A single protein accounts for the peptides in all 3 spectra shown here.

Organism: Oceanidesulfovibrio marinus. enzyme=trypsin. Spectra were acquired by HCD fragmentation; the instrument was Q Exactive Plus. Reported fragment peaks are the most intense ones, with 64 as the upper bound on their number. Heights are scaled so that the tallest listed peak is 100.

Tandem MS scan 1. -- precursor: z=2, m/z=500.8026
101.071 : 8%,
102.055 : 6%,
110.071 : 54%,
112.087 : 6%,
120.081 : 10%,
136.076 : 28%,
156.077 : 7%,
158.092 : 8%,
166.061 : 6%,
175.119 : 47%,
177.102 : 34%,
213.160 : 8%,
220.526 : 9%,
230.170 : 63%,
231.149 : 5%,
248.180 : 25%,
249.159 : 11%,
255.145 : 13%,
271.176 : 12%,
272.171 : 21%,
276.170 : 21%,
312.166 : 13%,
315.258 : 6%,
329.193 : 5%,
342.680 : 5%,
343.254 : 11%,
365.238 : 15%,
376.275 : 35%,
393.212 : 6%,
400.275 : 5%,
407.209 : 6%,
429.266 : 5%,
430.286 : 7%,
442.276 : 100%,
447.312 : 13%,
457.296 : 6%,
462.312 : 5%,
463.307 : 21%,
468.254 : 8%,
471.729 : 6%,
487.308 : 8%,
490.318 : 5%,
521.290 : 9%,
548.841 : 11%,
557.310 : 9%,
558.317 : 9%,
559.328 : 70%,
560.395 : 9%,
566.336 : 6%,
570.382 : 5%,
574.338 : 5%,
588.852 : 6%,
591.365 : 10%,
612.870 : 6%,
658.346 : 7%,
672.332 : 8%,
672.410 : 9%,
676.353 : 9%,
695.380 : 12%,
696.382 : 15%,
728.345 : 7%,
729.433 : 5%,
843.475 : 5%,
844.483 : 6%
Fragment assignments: 175.119 (y1+ +R), 272.171 (y2+ +P), 329.193 (y3+ +G), 442.276 (y4+ +I), 658.346 (y6+ +TD), 343.254 (b1+ +[TMT6plex]-I), 559.328 (b3+ +TD), 672.410 (b4+ +I), 729.433 (b5+ +G), 158.092 (y1-NH3+), 255.145 (y2-NH3+), 312.166 (y3-NH3+), 315.258 (a1+), 112.087 (immonium R-NH3), 230.170 (intact tag)
Best match: [TMT6plex]-ITDIGPR - 99%

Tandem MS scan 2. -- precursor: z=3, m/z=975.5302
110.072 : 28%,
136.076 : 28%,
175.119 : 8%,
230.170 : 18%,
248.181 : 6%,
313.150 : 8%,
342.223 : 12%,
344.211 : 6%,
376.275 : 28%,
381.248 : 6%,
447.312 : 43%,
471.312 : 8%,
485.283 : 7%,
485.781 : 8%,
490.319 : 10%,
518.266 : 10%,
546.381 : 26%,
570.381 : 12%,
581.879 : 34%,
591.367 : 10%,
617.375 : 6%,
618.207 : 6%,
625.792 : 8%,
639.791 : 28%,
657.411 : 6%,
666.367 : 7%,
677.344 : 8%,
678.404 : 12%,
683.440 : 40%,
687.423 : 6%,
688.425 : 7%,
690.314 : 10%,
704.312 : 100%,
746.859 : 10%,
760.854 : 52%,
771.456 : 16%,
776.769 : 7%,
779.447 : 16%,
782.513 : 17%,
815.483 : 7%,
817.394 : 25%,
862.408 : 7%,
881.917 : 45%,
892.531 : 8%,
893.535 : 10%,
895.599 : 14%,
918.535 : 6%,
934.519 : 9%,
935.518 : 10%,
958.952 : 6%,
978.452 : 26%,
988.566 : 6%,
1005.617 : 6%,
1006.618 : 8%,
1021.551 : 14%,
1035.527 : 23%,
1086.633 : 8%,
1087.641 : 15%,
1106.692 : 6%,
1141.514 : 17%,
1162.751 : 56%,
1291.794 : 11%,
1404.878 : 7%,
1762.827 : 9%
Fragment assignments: 376.275 (y1+ +K[TMT6plex]), 447.312 (y2+ +A), 546.381 (y3+ +V), 683.440 (y4+ +H), 342.223 (y4++), 782.513 (y5+ +V), 895.599 (y6+ +L), 1162.751 (y9+ +PGI), 581.879 (y9++), 1291.794 (y10+ +E), 1404.878 (y11+ +L), 892.531 (y14++ +HEI), 344.211 (b1+ +[TMT6plex]-N), 677.344 (b4+ +FGE), 978.452 (b6+ +WD), 1141.514 (b7+ +Y), 639.791 (b8++ +H), 704.312 (b9++ +E), 760.854 (b10++ +I), 817.394 (b11++ +L), 1762.827 (b12+ +E), 881.917 (b12++), 958.952 (b14++ +PG), 381.248 (internal PGIL), 617.375 (internal PGILVH), 110.072 (immonium H), 136.076 (immonium Y), 230.170 (intact tag)
Best match: [TMT6plex]-NFGEWDYHEILEPGILVHVAK[TMT6plex] - 99%

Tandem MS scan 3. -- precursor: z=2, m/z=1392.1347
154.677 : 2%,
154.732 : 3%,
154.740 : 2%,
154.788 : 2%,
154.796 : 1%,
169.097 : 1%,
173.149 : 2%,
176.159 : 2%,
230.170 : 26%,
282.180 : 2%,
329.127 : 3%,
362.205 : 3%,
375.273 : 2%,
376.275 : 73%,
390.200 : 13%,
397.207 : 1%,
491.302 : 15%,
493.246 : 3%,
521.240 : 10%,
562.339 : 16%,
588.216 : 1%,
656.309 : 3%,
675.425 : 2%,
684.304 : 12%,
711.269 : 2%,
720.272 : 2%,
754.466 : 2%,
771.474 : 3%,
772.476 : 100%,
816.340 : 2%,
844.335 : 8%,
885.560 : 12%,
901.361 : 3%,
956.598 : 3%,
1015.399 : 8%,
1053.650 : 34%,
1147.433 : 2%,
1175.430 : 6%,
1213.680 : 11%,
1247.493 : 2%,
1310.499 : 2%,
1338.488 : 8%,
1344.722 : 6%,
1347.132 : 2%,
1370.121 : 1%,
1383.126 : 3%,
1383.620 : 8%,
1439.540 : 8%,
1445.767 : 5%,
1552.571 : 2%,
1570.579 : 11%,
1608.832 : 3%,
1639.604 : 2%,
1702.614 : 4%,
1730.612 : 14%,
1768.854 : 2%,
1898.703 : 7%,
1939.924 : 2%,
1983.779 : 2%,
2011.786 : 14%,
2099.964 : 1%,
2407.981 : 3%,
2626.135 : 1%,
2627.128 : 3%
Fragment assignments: 376.275 (y1+ +K[TMT6plex]), 491.302 (y2+ +D), 562.339 (y3+ +A), 675.425 (y4+ +L), 772.476 (y5+ +P), 885.560 (y6+ +L), 956.598 (y7+ +A), 1053.650 (y8+ +P), 1213.680 (y9+ +C[Carbamidomethyl]), 1344.722 (y10+ +M), 1445.767 (y11+ +T), 1608.832 (y12+ +Y), 1768.854 (y13+ +C[Carbamidomethyl]), 1939.924 (y15+ +GN), 2099.964 (y16+ +C[Carbamidomethyl]), 390.200 (b1+ +[TMT6plex]-C[Carbamidomethyl]), 521.240 (b2+ +M), 684.304 (b3+ +Y), 844.335 (b4+ +C[Carbamidomethyl]), 901.361 (b5+ +G), 1015.399 (b6+ +N), 1175.430 (b7+ +C[Carbamidomethyl]), 1338.488 (b8+ +Y), 1439.540 (b9+ +T), 1570.579 (b10+ +M), 1730.612 (b11+ +C[Carbamidomethyl]), 1898.703 (b13+ +PA), 2011.786 (b14+ +L), 2407.981 (b18+), 754.466 (y5-H2O+), 1552.571 (b10-H2O+), 362.205 (a1+), 493.246 (a2+), 656.309 (a3+), 816.340 (a4+), 1147.433 (a7+), 1310.499 (a8+), 1702.614 (a11+), 1983.779 (a14+), 1383.126 (precursor-H2O++), 1383.620 (precursor-NH3++), 169.097 (internal PA), 282.180 (internal PAL), 329.127 (internal C[Carbamidomethyl]PA), 397.207 (internal PLAD), 230.170 (intact tag)
Best match: [TMT6plex]-C[Carbamidomethyl]MYC[Carbamidomethyl]GNC[Carbamidomethyl]YTMC[Carbamidomethyl]PALPLADK[TMT6plex] - 99%

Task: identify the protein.
Dissimilatory-type sulfite reductase subunit beta (dsrB, A0A6P1ZKV4).

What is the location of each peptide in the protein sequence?
ITDIGPR (18-24), NFGEWDYHEILEPGILVHVAK (37-57), CMYCGNCYTMCPALPLADK (258-276).

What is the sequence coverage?
Sequence coverage: 47/386 residues, 12%.